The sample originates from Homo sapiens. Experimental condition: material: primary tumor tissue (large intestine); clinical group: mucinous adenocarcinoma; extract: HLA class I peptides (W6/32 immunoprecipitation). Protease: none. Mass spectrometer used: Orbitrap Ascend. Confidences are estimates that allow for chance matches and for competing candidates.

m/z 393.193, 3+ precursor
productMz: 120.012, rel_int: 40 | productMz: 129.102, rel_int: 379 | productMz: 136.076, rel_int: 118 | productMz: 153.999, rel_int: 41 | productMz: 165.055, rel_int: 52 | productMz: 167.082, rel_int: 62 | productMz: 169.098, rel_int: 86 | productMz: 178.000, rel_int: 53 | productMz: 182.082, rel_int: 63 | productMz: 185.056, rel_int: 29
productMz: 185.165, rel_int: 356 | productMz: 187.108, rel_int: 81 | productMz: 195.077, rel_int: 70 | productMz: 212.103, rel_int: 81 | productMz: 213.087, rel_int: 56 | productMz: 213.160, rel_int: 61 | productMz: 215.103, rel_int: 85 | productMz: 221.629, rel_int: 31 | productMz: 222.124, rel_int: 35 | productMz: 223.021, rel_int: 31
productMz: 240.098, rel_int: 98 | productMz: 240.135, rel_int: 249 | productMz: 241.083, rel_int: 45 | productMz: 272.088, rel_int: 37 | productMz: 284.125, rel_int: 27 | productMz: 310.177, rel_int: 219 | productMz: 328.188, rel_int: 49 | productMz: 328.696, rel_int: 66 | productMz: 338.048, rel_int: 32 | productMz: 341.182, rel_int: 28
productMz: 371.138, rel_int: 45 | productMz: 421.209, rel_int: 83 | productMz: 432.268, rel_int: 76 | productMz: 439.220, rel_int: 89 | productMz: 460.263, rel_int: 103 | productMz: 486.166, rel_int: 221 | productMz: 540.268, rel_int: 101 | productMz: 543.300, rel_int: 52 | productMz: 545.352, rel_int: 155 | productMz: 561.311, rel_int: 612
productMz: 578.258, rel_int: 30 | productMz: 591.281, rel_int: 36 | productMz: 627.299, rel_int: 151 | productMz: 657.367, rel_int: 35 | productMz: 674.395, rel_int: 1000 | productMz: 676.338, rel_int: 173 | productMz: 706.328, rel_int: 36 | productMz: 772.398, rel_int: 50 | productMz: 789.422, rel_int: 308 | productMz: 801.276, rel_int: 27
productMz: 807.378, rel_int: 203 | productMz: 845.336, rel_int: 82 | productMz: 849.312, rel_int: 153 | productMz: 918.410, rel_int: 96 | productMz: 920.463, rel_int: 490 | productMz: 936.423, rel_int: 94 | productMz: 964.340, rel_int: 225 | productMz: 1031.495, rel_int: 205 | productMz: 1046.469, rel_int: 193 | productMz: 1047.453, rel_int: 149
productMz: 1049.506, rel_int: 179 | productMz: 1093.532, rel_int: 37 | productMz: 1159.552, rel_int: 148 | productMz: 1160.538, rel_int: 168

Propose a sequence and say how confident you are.
QEMDERRTI
ID confidence: near certain, 99%

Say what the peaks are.
ion	m/z
b2-H2O	240.10
b2-NH3	241.08
y5-H2O²⁺	328.70
b3-H2O	371.14
b4-H2O	486.17
int(ERRT)	543.30
y4	545.35
y5-NH3	657.37
y5	674.40
y6-NH3	772.40
y6	789.42
y7	920.46
y8-H2O	1031.50
b8	1046.47
y8	1049.51